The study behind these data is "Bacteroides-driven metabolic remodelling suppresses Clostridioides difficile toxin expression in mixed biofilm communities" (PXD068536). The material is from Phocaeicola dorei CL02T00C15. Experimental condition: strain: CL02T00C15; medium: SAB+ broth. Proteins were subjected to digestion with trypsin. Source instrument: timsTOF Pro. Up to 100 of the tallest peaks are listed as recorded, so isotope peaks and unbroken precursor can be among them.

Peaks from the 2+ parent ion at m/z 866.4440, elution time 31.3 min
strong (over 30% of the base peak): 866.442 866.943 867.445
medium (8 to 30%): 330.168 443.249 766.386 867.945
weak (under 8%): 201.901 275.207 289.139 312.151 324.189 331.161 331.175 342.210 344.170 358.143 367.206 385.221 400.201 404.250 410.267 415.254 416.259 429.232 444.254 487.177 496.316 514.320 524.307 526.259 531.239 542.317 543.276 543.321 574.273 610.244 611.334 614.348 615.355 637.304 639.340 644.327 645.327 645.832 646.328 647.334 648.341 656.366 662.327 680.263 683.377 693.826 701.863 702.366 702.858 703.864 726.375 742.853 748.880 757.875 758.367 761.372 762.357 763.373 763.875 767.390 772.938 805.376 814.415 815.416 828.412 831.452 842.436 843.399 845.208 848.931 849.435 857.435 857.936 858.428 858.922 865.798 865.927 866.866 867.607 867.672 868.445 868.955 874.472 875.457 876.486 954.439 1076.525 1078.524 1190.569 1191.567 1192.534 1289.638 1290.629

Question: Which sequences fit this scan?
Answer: SIEIVNSDINNEEKK - high, 99%

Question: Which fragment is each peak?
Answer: 275.207 y2, 312.151 b3-H2O, 330.168 b3, 404.250 y3, 415.254 a4, 429.232 y7-NH3++, 443.249 b4, 444.254 b4 isotope, 487.177 internal NNEE, 524.307 b5-H2O, 542.317 b5, 543.321 b5 isotope, 639.340 b6-NH3, 645.327 y11++, 645.832 y11++ isotope, 647.334 y5, 648.341 y5 isotope, 656.366 b6, 701.863 y12++, 702.366 y12++ isotope, 726.375 b7-NH3, 757.875 y13-NH3++, 761.372 y6, 766.386 y13++, 814.415 y14-NH3++, 857.435 prec-H2O++, 857.936 prec-NH3++, 858.428 b8, 866.442 prec++, 866.943 prec++ isotope, 867.445 prec++ 2nd isotope, 867.945 prec++ 3rd isotope, 874.472 y7, 1076.525 y9, 1190.569 y10, 1191.567 y10 isotope, 1289.638 y11

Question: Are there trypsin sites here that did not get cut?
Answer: The sequence shows 1: after K14.